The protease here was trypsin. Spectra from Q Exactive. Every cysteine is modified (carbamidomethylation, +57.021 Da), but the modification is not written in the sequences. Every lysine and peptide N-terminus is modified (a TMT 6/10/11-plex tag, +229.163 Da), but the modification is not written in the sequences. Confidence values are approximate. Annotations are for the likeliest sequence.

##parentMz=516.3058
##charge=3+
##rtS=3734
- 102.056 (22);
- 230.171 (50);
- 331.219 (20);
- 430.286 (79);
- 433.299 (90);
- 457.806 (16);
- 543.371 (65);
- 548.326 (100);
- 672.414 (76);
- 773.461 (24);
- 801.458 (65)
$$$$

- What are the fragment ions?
  y2: 433.299
y3: 548.326
b1: 331.219
b2: 430.286
b3: 543.371
b4: 672.414
b5: 801.458
a5: 773.461
immonium E: 102.056
whole tag: 230.171

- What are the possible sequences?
  TVIEEVVDGK, 99%

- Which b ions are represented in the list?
  b1, b2, b3, b4 and b5.